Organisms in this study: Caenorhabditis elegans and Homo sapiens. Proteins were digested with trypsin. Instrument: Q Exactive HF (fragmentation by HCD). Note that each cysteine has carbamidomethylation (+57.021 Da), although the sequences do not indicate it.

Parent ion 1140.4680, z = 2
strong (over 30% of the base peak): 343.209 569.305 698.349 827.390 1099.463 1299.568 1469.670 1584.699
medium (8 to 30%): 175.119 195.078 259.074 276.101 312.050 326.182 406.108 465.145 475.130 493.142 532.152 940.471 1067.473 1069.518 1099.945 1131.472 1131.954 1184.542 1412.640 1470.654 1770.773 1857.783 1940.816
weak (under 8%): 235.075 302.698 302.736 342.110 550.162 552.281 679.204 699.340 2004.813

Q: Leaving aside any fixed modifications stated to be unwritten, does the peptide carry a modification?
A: Yes. On the peptide: oxidation on M2 and oxidation on M3.

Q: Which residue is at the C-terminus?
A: Arginine (R).

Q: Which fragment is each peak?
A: y1 175.119; y3 343.209; y5 569.305; y6 698.349; y7 827.390; y8 940.471; y9 1069.518; y10 1184.542; y11 1299.568; y12 1412.640; y13 1469.670; y14 1584.699; y16 1770.773; y17 1857.783; y18 2004.813; b2 276.101; y3-NH3 326.182; y5-NH3 552.281; b2-NH3 259.074; b3-NH3 406.108; b4-NH3 493.142; b5-NH3 550.162; b6-NH3 679.204; precursor-H2O 2+ 1131.472; precursor-NH3 2+ 1131.954; internal-M(ox)S 235.075

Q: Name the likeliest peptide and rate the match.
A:
  QM(ox)M(ox)SGEDGLDDEIEEPEPAR (99%)